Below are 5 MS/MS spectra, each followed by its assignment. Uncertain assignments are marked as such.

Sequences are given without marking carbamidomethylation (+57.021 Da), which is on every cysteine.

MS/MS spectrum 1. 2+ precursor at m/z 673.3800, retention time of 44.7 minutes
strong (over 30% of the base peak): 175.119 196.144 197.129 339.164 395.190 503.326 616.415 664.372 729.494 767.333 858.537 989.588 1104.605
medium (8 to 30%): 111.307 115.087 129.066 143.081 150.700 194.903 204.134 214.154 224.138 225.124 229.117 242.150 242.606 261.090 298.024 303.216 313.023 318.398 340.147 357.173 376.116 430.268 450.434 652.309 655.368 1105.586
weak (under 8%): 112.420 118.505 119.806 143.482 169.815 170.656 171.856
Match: QLDMELISLKR
Certainty: 99%
PTMs: none
Formula: C58H104N16O18S
Mass error: +1.4 ppm
Matched intensity: 63%
Organism: Homo sapiens
Assignments:
  175.119 y1
  214.154 a2
  224.138 b2-H2O
  225.124 b2-NH3
  229.117 LD internal
  242.150 b2
  261.090 ME internal
  303.216 y2
  339.164 b3-H2O
  340.147 b3-NH3
  357.173 b3
  376.116 DME internal
  503.326 y4
  616.415 y5
  664.372 prec-H2O++
  729.494 y6
  858.537 y7
  989.588 y8
  1104.605 y9

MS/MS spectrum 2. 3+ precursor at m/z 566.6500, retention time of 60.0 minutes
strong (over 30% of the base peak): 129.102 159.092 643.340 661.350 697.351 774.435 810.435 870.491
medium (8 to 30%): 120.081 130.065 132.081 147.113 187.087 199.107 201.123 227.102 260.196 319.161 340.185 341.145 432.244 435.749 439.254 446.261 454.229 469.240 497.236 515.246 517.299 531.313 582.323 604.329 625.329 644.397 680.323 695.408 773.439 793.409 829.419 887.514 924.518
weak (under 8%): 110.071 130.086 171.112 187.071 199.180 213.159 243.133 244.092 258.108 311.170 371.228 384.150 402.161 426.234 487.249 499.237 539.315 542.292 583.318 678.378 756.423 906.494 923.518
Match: DIKPENLLLGSAGELK at M+1
Certainty: 90%
PTMs: none
Formula: C75H129N19O25
Matched intensity: 65%
Organism: Homo sapiens
Assignments:
  129.102 y1-H2O
  130.086 y1-NH3
  147.113 y1
  171.112 LG internal
  187.071 GE internal
  199.107 PE-CO internal
  201.123 a2
  227.102 PE internal
  243.133 EL internal
  244.092 EN internal
  258.108 AGE internal
  260.196 y2
  340.185 b3-NH3
  341.145 PEN internal
  371.228 y3-H2O
  435.749 y9-NH3++
  446.261 y4
  454.229 PENL internal
  469.240 KPEN internal
  517.299 y5
  582.323 b11-NH3++
  604.329 y6
  643.340 y7-H2O
  661.350 y7
  680.323 b6-NH3
  697.351 b6
  756.423 y8-H2O
  774.435 y8
  793.409 b7-NH3
  810.435 b7
  870.491 y9-NH3
  887.514 y9
  906.494 b8-NH3
  923.518 b8
  924.518 b8 isotope
Another precursor seems to contribute: KNEGLTWPELVIGDK (3+), giving y3 319.161, y4 432.244, y5 531.313, b5 542.292, y6 644.397, y7 773.439, b7 829.419

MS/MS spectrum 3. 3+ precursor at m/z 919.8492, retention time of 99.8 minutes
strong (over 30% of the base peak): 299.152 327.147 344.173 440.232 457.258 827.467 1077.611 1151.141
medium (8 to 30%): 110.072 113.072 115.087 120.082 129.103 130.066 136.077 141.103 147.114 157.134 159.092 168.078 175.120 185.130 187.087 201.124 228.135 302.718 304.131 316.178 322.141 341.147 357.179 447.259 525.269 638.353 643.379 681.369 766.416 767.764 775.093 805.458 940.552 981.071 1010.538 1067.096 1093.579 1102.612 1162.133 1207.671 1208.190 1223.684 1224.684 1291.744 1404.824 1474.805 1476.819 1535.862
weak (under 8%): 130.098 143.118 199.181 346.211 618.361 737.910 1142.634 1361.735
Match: R[Deamidated]WLPAGDALLQMITIHLPSPVTAQK
Certainty: 99%
PTMs: citrullination on R1
Formula: C126H205N33O34S
Mass error: +7.6 ppm
Matched intensity: 65%
Organism: Homo sapiens
Assignments:
  110.072 imm. H
  129.103 y1-H2O
  130.098 a1
  147.114 y1
  157.134 AL-CO internal
  159.092 imm. W
  185.130 AL internal
  201.124 VT internal
  316.178 a2
  327.147 b2-NH3
  341.147 PAGD internal
  344.173 b2
  346.211 y3
  357.179 GDAL internal
  440.232 b3-NH3
  447.259 y4
  457.258 b3
  525.269 PAGDAL internal
  643.379 y6
  767.764 y22+++
  805.458 y23+++
  827.467 y8
  940.552 y9
  981.071 y18++
  1067.096 y20++
  1077.611 y10
  1102.612 y21++
  1142.634 y22-NH3++
  1151.141 y22++
  1291.744 y12
  1404.824 y13
  1535.862 y14

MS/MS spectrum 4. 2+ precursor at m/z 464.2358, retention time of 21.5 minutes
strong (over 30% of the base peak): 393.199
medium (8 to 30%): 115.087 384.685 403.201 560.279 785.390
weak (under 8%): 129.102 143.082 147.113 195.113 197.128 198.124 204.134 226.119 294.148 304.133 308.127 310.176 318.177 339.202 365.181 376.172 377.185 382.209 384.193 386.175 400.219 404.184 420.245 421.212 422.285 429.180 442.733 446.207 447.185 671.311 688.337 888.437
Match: [Carbamyl]-VPQNQNGK
Certainty: 99%
PTMs: carbamylation on the N-terminus
Formula: C37H62N14O14
Mass error: +0.1 ppm
Matched intensity: 75%
Organism: Homo sapiens
Assignments:
  115.087 a1
  129.102 y1-H2O
  143.082 b1
  147.113 y1
  198.124 PQ-CO internal
  204.134 y2
  226.119 PQ internal
  318.177 y3
  384.685 y7-NH3++
  393.199 y7++
  560.279 y5
  671.311 y6-NH3
  688.337 y6
  785.390 y7

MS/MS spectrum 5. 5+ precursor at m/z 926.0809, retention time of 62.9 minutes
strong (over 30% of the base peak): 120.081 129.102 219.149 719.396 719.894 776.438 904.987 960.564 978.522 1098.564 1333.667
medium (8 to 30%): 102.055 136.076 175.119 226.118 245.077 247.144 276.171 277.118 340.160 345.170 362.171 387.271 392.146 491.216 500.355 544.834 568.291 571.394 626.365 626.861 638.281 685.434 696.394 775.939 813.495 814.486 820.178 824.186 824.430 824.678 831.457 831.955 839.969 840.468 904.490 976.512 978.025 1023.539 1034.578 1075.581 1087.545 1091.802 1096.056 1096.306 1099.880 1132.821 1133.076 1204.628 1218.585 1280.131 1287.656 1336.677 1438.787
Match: VFDEFKPLVEEPQN[Deamidated]LIKQNCELFEQLGEYKFQNALLVR
Certainty: 30%
Other contenders: VFDEFKPLVEEPQNLIKQN[Deamidated]CELFEQLGEYKFQNALLVR 25%; VFDEFKPLVEEPQ[Deamidated]NLIKQNCELFEQLGEYKFQNALLVR 20%; VFDEFKPLVEEPQNLIKQ[Deamidated]NCELFEQLGEYKFQNALLVR 15%
These differ only in where the modification sits.
Organism: Homo sapiens
Assignments for the first candidate:
  102.055 imm. E
  120.081 imm. F
  136.076 imm. Y
  175.119 y1
  219.149 a2
  226.118 PQ internal
  245.077 DE internal
  247.144 b2
  276.171 FK internal
  277.118 EF internal
  362.171 b3
  387.271 y3
  392.146 FDE internal
  491.216 b4
  500.355 y4
  544.834 y9++
  571.394 y5
  626.365 y10++
  626.861 y10++ isotope
  638.281 b5
  685.434 y6
  719.396 y12++
  719.894 y12++ isotope
  775.939 y13++
  776.438 y13++ isotope
  813.495 y7
  831.457 y14-NH3++
  831.955 y14-NH3++ isotope
  839.969 y14++
  840.468 y14++ isotope
  904.490 y15++
  904.987 y15++ isotope
  960.564 y8
  976.512 b8
  978.025 y16++
  978.522 y16++ isotope
  1023.539 y25+++
  1034.578 y17++
  1075.581 b9
  1098.564 y27+++
  1204.628 b10
  1280.131 b21++
  1287.656 y32+++
  1333.667 b11
  1336.677 b22++

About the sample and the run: The sample was prepared from Homo sapiens. Digest: trypsin. How were the ions fragmented? By HCD.